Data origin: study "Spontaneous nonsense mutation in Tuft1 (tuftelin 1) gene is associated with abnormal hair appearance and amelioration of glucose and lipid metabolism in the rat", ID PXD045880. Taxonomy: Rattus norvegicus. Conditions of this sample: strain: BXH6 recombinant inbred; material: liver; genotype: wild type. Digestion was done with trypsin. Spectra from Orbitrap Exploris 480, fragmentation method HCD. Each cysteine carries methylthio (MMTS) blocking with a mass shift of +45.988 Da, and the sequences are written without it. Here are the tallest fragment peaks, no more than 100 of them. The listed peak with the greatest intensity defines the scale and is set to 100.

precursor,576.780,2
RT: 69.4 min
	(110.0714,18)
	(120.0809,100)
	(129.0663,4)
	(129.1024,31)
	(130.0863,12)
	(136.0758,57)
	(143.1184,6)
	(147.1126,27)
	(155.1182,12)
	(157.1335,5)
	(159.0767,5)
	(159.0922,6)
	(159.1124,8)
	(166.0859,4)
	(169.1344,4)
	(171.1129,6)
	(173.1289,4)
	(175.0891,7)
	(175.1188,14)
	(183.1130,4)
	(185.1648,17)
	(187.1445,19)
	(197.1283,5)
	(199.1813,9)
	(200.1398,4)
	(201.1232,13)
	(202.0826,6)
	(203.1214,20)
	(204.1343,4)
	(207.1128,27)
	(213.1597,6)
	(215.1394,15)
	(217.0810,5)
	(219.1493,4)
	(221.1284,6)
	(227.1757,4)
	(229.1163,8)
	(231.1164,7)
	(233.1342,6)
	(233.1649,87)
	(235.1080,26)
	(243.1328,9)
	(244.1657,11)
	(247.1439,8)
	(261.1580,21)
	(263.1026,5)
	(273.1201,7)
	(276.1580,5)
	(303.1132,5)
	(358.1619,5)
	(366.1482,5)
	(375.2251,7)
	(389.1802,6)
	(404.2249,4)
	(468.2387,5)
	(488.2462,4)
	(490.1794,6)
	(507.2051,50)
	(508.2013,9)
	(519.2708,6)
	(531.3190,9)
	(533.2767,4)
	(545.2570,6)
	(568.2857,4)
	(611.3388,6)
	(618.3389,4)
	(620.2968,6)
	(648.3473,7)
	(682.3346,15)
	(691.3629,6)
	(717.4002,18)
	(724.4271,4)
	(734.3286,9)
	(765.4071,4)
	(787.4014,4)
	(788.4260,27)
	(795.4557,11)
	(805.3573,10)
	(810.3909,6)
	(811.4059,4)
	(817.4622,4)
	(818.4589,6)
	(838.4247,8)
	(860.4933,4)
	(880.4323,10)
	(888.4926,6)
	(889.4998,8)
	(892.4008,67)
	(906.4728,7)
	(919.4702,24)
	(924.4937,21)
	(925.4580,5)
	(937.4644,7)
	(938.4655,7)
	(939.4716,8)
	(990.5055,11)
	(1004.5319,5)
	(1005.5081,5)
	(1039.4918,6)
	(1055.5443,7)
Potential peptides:
1. FISANLPCNK (prob. 0.99)
Mods: only the fixed ones; Elemental formula: C50H81N13O14S2; Monoisotopic mass: 1151.5467 Da; Share of listed intensity explained: 36%; Bonds covered: 7 of 9; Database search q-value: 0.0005
Ion assignments:
120.0809 → F immonium
233.1649 → a2
892.4008 → b8
507.2051 → y4
129.1024 → y1-H2O
147.1126 → y1
261.1580 → b2
130.0863 → y1-NH3
805.3573 → y7
734.3286 → y6
273.1201 → internal SAN
490.1794 → y4-NH3
620.2968 → y5
533.2767 → b5